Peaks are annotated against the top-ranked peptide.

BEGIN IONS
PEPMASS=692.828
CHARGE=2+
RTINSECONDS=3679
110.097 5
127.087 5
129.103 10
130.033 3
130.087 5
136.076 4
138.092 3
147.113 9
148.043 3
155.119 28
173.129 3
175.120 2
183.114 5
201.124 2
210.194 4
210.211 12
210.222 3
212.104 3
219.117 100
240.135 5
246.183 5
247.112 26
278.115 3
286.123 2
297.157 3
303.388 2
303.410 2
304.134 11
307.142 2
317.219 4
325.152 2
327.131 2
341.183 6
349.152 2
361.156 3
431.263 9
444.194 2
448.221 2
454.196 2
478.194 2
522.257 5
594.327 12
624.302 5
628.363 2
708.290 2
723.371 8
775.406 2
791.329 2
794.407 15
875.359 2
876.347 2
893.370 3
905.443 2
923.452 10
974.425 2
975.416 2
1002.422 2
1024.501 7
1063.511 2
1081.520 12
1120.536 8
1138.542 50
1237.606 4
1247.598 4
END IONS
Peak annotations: 147.11 -> y1 +K, 246.18 -> y2 +V, 317.22 -> y3 +A, 431.26 -> y4 +N, 594.33 -> y5 +Y, 723.37 -> y6 +E, 794.41 -> y7 +A, 923.45 -> y8 +E, 1024.50 -> y9 +T, 1081.52 -> y10 +G, 1138.54 -> y11 +G, 1237.61 -> y12 +V, 247.11 -> b2 +M(ox)V, 304.13 -> b3 +G, 361.16 -> b4 +G, 791.33 -> b8, 129.10 -> y1-H2O, 130.09 -> y1-NH3, 905.44 -> y8-H2O, 1063.51 -> y10-H2O, 1120.54 -> y11-H2O, 183.11 -> b2-CH4SO, 240.14 -> b3-CH4SO, 286.12 -> b3-H2O, 297.16 -> b4-CH4SO, 444.19 -> b5-H2O, 219.12 -> a2, 278.12 -> int. YN, 349.15 -> int. YNA, 448.22 -> int. YNAV, 478.19 -> int. AEYN, 136.08 -> imm(Y)
Candidate sequences: {"M(ox)VGGTEAEYNAVK": 0.99}
Modifications: oxidation on M1; Formula: C58H93N15O22S; Calculated monoisotopic mass: 1383.6340 Da; Matched intensity: 73%; Backbone bonds with an ion: 12 of 12; Protein's organism: Drosophila melanogaster; Measured neutral mass: 1383.641 Da

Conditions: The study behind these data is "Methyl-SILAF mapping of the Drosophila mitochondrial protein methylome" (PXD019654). Material from Drosophila melanogaster was analysed. Digest: trypsin. The technique used to fragment the peptides was HCD.